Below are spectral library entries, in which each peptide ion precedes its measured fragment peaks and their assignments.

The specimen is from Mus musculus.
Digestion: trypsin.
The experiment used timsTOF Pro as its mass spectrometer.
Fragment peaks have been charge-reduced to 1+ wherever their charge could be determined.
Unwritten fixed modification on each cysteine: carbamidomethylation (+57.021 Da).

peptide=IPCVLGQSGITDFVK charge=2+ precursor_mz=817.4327
[283.147] 58 | [324.150] 100 | [335.168] 58 | [357.095] 59 | [357.140] 41 | [357.155] 119 | [364.148] 67 internal TDF | [369.181] 53 |
[370.179] 51 | [371.176] 81 b3 | [435.212] 52 | [470.240] 42 b4 | [510.194] 66 | [515.241] 49 | [539.296] 60 | [555.341] 52 |
[583.308] 54 | [603.276] 55 | [610.331] 51 | [629.357] 45 | [632.332] 47 | [638.878] 67 | [641.357] 52 | [642.292] 71 |
[663.355] 62 | [674.353] 64 | [695.333] 51 | [707.346] 57 | [712.357] 64 y13²⁺ | [713.363] 66 | [740.412] 47 | [741.351] 60 |
[745.374] 64 | [752.389] 46 y14-NH3²⁺ | [775.237] 53 | [788.354] 54 | [801.432] 76 | [806.361] 40 | [808.922] 53 p-NH3²⁺ | [810.444] 61 |
[819.420] 79 | [838.437] 43 | [866.469] 154 y8 | [867.453] 99 | [874.413] 72 | [888.457] 40 | [912.459] 144 b9 | [919.425] 54 |
[973.500] 40 | [994.516] 174 y9 | [1035.518] 44 | [1049.986] 59 | [1051.541] 469 y10 | [1129.536] 43 | [1164.611] 74 y11 | [1165.623] 79 y11 isotope |
[1200.601] 40 | [1241.620] 62 b12 | [1263.699] 88 y12 | [1318.217] 44 | [1520.770] 906 y14 | [1522.813] 102 | [1591.807] 117 | [1633.853] 999 p
Probability: 0.99

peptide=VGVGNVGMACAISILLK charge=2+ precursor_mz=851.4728
[256.168] 61 b3 | [260.196] 66 y2 | [270.143] 89 | [311.134] 54 | [325.182] 73 | [328.153] 135 | [330.165] 65 | [342.127] 59 |
[367.229] 59 | [382.209] 154 | [386.146] 54 | [399.229] 68 | [401.200] 108 | [410.201] 300 b5-NH3 | [427.231] 279 b5 | [427.276] 72 |
[435.266] 52 | [466.207] 57 | [481.273] 396 | [484.253] 73 | [486.366] 193 y4 | [498.256] 69 | [498.301] 197 a6 | [508.288] 70 b6-H2O |
[509.267] 129 b6-NH3 | [526.293] 129 b6 | [566.292] 105 b7-NH3 | [573.395] 277 y5 | [584.324] 66 | [599.780] 70 | [611.338] 86 | [621.333] 53 |
[673.278] 86 | [686.465] 122 | [697.336] 56 b8-NH3 | [700.382] 69 | [710.386] 83 | [725.692] 56 | [729.385] 76 | [757.403] 53 a9 |
[757.519] 228 y7 | [768.375] 90 b9-NH3 | [785.397] 68 b9 | [848.440] 50 | [899.442] 128 | [917.465] 74 | [917.546] 156 y8 | [918.552] 336 |
[959.567] 54 | [988.587] 411 y9 | [1017.486] 88 | [1078.655] 90 | [1119.631] 214 y10 | [1176.648] 999 y11 | [1179.666] 68 | [1204.122] 54 |
[1275.712] 177 y12 | [1303.212] 61 | [1304.750] 245 | [1343.747] 51 | [1390.705] 64 | [1685.906] 138 | [1701.941] 116 p | [1705.898] 89
Probability: 0.99